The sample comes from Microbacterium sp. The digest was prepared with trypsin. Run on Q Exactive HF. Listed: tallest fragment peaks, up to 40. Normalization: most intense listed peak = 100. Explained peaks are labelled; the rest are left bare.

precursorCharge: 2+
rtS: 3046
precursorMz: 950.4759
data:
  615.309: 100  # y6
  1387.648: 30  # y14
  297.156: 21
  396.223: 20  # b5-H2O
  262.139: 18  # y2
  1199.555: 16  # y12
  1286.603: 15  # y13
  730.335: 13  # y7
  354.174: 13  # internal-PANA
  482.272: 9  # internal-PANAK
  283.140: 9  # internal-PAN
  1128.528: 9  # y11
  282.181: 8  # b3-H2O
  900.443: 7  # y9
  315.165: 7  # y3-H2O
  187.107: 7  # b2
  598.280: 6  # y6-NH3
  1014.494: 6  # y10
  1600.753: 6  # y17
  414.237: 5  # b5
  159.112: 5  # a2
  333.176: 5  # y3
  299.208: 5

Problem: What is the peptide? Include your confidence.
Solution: VSLGGVTSANNGLDPANAKD
Match probability: 99%

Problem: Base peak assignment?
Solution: m/z 615.309, ion y6, the last 6 residues (PANAKD), charge 1+.

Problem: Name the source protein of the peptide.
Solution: Extracellular solute-binding protein (PWF71_13310, A0AAJ5V9D1, Microbacterium maritypicum), residues 358 to 377; number of other genes with the same peptide: 1.

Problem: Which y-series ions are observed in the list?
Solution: y2, y3, y6, y7, y9, y10, y11, y12, y13, y14 and y17.